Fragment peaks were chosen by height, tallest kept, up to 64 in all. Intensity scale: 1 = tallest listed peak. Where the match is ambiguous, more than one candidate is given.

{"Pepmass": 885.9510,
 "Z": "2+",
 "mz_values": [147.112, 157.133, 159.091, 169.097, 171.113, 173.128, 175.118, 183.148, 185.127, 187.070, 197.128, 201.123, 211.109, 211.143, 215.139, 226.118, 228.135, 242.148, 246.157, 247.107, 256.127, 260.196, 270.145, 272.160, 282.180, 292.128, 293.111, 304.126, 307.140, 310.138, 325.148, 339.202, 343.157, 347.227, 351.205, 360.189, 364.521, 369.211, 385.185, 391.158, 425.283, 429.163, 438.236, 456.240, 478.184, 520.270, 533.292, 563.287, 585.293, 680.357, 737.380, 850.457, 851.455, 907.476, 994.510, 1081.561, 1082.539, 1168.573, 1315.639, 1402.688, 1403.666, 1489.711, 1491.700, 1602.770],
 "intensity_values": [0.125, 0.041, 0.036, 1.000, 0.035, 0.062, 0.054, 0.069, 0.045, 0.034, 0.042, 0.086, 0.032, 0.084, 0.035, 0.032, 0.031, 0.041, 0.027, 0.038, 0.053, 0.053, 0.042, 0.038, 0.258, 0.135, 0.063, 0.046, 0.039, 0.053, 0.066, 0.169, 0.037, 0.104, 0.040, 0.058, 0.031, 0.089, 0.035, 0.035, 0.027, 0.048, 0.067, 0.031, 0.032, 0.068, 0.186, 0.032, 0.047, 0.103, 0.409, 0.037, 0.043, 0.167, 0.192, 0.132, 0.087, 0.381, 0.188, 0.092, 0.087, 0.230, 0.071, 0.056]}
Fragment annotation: y(1) 147.112; internal AI-CO 157.133; b(2) 169.097; internal GI 171.113; internal IS-CO 173.128; internal AI 185.127; internal GE 187.070; internal IS 201.123; internal GIG 228.135; y(2) 260.196; internal AIS 272.160; b(3) 282.180; y(3) 347.227; b(4)-H2O 351.205; b(4) 369.211; internal GFGE 391.158; b(5)-H2O 438.236; b(5) 456.240; y(5) 533.292; b(6)-H2O 585.293; y(6) 680.357; y(7) 737.380; y(8) 850.457; y(9) 907.476; y(10) 994.510; y(11) 1081.561; y(12) 1168.573; y(13) 1315.639; y(14) 1402.688; y(15) 1489.711; y(16) 1602.770
Sequence: PAISSFSSSGIGFGESLK [very strong, 99%]
Chemical formula: C79H123N19O27 | Error: +2.2 ppm | Explained intensity: 71% | Bonds covered: 15 of 17 | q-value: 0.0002 | Taxon: Homo sapiens | Residues whose order the peaks leave open: P1-A2, G14-E15

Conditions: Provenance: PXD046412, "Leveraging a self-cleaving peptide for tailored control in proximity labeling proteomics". Species: Homo sapiens. Sample conditions: material: cells; extract: streptavidin pull-down of biotinylated proteins. Digestion protease: trypsin. The mass spectrometer used for acquisition was Q Exactive HF. The software merged each recognised isotope cluster into one peak at charge 1.